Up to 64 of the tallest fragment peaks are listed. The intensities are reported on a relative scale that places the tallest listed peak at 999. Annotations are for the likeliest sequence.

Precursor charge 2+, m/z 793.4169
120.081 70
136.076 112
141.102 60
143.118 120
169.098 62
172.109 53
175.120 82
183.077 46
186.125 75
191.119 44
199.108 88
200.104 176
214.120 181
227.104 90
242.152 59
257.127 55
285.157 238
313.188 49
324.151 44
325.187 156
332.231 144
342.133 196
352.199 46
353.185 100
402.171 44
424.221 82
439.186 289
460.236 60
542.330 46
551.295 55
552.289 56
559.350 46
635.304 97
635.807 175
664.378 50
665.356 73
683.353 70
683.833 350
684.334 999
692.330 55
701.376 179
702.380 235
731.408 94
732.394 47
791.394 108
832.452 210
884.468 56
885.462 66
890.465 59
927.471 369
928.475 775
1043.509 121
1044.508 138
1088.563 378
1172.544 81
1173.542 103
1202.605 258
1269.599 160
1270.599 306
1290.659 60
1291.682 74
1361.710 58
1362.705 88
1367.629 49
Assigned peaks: 175.120 -> y1 +R, 460.236 -> y4 +PMG, 692.330 -> y6 +MT, 791.394 -> y7 +V, 890.465 -> y8 +V, 1088.563 -> y10 +PT, 1202.605 -> y11 +N, 214.120 -> b2 +VN, 285.157 -> b3 +A, 186.125 -> a2
Proposed sequence: VNAVNPTVVMTPMGR 99%
Modifications: none
Chemical formula: C67H116N20O20S2
Theoretical neutral mass: 1584.8116 Da
Error: +4.8 ppm
Explained intensity: 17%
Bond coverage: 9 of 14
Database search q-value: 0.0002
Source protein: L-xylulose reductase (Dcxr, Q91X52)
Position in protein: 174-188
Measured neutral mass: 1584.819 Da

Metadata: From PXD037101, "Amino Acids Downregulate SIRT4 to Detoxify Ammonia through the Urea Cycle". The sample analysed here came from Mus musculus. Conditions of this sample: material: liver; extract: carbamyl-lysine peptide immunoenrichment. Digestion protease: trypsin. These are HCD spectra acquired on Orbitrap Fusion Lumos.